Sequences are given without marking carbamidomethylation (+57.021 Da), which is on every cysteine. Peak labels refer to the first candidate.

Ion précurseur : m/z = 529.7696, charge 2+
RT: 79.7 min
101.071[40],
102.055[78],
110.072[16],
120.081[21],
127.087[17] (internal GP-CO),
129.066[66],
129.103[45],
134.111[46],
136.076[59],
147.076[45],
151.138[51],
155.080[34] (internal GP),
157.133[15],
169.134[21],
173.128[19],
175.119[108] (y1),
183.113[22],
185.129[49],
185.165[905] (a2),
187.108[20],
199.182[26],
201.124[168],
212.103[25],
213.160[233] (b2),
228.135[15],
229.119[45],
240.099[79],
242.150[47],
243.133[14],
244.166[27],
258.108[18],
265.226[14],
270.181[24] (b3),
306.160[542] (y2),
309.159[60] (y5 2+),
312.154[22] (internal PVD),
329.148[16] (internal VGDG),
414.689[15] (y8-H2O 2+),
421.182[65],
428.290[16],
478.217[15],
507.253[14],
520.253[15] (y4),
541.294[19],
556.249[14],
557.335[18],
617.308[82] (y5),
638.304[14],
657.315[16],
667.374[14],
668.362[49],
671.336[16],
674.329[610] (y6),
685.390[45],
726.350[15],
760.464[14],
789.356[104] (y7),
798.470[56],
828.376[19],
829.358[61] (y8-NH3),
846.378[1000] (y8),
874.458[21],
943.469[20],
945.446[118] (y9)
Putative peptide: LVGDGPVDMR 99%
PTMs: none
Elemental formula: C44H75N13O15S
Theoretical neutral mass: 1057.5226 Da
Error: +1.9 ppm
Share of listed intensity explained: 72%
Bonds covered: 8 of 9
Protein: Transcriptional repressor p66-alpha (GATAD2A, Q86YP4)
Species: Homo sapiens
Observed mass: 1057.525 Da

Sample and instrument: The biological source of the sample is Homo sapiens. Recorded for this sample: material: cultured cells; method: SILAC triplex (light, medium, heavy), Q Exactive HCD DDA; mixed cell types: embryonic stem cells, embryonic stem cell-derived MSC, bone marrow-derived MSC; extract: nuclear protein fraction; fraction: 1. Fragmentation method: HCD.